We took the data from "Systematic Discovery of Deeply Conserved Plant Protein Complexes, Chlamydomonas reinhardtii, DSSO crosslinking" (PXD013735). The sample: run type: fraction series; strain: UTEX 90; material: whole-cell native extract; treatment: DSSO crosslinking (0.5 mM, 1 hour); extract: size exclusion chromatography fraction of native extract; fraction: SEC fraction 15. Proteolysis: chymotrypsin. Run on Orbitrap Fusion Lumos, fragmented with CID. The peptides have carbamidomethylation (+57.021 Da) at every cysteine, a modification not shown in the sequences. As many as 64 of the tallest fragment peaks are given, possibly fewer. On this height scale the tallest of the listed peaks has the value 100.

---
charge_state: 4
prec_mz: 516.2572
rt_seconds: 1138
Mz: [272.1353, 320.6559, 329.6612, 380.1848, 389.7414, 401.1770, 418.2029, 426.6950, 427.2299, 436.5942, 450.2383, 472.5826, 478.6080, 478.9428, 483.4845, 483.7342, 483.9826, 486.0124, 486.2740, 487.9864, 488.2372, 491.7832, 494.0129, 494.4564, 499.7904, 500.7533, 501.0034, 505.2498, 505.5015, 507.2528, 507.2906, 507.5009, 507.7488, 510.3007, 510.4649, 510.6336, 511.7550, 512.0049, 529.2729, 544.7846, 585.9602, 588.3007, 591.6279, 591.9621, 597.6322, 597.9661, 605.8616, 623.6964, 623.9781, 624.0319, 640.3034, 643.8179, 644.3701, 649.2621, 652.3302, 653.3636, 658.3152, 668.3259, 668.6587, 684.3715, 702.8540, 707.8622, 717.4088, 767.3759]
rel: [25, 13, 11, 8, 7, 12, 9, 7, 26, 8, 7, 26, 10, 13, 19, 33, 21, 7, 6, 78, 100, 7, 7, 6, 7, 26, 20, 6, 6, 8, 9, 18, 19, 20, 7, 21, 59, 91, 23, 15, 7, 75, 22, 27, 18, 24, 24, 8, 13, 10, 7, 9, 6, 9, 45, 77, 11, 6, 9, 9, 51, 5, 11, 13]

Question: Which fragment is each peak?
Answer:
m/z 644.3701: y5
m/z 544.7846: y9++
m/z 588.3007: y10++
m/z 652.3302: y11++
m/z 702.8540: y12++
m/z 767.3759: y13++
m/z 597.6322: y15+++
m/z 272.1353: b2
m/z 401.1770: b3
m/z 529.2729: b4
m/z 658.3152: b5
m/z 329.6612: b5++
m/z 380.1848: b6++
m/z 684.3715: y6-NH3
m/z 500.7533: y8-NH3++
m/z 643.8179: y11-NH3++
m/z 640.3034: b5-H2O
m/z 320.6559: b5-H2O++
m/z 511.7550: prec-H2O++++
m/z 512.0049: prec-NH3++++
m/z 488.2372: int. EKET
m/z 597.9661: y15+++ iso1

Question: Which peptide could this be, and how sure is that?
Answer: RDEKETQSARCGENLRL (secure)

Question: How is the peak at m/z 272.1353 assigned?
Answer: The ion at m/z 272.1353 is b2, corresponding to the first 2 residues (RD), charge 1+.

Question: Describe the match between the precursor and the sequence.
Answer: Calc. m/z 516.2578, error -1.2 ppm.

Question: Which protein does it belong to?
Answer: Tr-type G domain-containing protein (CHLRE_06g284750v5, A0A2K3DPW5), residues 423 to 439.